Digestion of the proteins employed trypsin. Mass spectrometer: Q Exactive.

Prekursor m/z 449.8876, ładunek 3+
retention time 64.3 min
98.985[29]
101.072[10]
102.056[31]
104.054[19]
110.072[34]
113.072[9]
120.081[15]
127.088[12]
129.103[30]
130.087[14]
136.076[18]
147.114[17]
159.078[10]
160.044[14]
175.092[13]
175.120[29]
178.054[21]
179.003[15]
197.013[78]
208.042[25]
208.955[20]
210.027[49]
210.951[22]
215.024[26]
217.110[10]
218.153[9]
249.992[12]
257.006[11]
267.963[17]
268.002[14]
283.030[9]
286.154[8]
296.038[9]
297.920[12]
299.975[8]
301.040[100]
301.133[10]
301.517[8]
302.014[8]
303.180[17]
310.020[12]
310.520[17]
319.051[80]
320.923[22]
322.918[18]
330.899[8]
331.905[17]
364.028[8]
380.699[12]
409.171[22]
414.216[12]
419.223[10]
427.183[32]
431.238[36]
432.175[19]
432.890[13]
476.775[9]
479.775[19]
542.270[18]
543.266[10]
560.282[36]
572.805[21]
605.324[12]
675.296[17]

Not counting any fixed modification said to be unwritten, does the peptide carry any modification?
None to report.

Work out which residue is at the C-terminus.
Arginine, i.e. R.

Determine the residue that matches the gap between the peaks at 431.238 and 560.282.
It works out to 129.044, which fits glutamate (E) (residue mass 129.043).

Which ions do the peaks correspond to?
m/z 175.120: y1 +R
m/z 303.180: y2 +Q
m/z 431.238: y3 +Q
m/z 560.282: y4 +E
m/z 432.175: b3 +MYH
m/z 675.296: b6 +VSG
m/z 286.154: y2-NH3
m/z 414.216: y3-NH3
m/z 542.270: y4-H2O
m/z 101.072: Q immonium
m/z 102.056: E immonium
m/z 104.054: M immonium
m/z 110.072: H immonium
m/z 136.076: Y immonium

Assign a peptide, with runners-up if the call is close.
MYHVSGLEQQR
Confidence: near certain, 99%

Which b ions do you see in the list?
b3 and b6.